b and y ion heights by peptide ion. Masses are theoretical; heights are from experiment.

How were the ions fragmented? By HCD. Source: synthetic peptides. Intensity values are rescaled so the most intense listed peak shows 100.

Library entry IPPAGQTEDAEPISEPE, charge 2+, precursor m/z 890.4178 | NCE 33
245.113 (100) y2
1109.511 (27) b11
148.060 (6) y1
980.468 (5) b10
1319.648 (5) b13
211.144 (4) b2
909.431 (4) b9
671.325 (3) y6
1206.564 (3) b12
564.314 (2) b6
665.362 (2) b7
794.404 (2) b8
1535.722 (2) b15
379.234 (1) b4

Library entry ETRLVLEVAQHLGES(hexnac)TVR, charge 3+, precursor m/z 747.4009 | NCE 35
1139.642 (100) b10
851.411 (89) y6
841.478 (80) b7
1011.583 (64) b9
964.495 (55) y7
638.854 (37) b11++
1101.553 (31) y8
175.119 (28) y1
940.546 (28) b8
712.435 (20) b6
665.346 (18) y4
470.777 (15) b8++
599.351 (11) b5
788.428 (11) b14++
421.243 (10) b7++
551.280 (9) y8++
695.396 (9) b12++
387.199 (8) b3
723.907 (7) b13++
274.187 (3) y2
375.235 (3) y3
506.295 (3) b9++
794.389 (3) y5

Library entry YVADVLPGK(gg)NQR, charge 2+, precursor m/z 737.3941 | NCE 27
813.433 (100) y6
926.517 (29) y7
1211.649 (16) y10
449.203 (15) b4
263.139 (13) b2
548.271 (12) b5
407.220 (10) y6++
661.356 (8) b6
1025.585 (7) y8
1140.612 (7) y9
606.328 (6) y10++
716.380 (4) y5
334.176 (3) b3
463.762 (3) y7++
417.220 (2) y3
175.119 (1) y1
570.810 (1) y9++
1057.568 (1) b9

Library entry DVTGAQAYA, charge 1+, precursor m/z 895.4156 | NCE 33
444.209 (100) b5
643.305 (75) b7
373.172 (57) b4
316.150 (42) b3
215.103 (39) b2
572.267 (34) b6
253.118 (31) y2
452.214 (27) y4

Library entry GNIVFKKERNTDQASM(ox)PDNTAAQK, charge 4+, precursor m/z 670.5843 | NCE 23
844.416 (100) y8
422.712 (56) y8++
918.457 (40) b16++
801.423 (32) b14++
612.640 (24) b16+++
844.939 (24) b15++
632.336 (16) y6
563.629 (12) b15+++
683.334 (12) b18+++
172.072 (8) b2
285.156 (8) b3
496.229 (8) y9++
765.905 (8) b13++
147.113 (4) y1
417.246 (4) y4
534.618 (4) b14+++
701.875 (4) b12++
747.363 (4) y7

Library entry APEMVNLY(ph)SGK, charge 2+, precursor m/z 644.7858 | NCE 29
609.267 (100) y10++
761.323 (45) y6
860.391 (40) y7
991.432 (37) y8
298.140 (22) b3
1120.474 (22) y9
534.196 (20) y4
169.097 (17) b2
647.280 (11) y5
291.166 (8) y3
429.180 (8) b4
528.249 (8) b5
147.113 (6) y1
204.134 (3) y2
1217.527 (3) y10
642.292 (2) b6
430.699 (1) y7++
755.376 (1) b7

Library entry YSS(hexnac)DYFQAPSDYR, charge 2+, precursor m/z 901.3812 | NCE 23
637.294 (100) y5
708.331 (62) y6
338.182 (39) y2
836.390 (37) y7
983.458 (36) y8
1146.521 (12) y9
1261.548 (10) y10
251.103 (7) b2
175.119 (4) y1
540.241 (4) y4
1262.521 (3) b9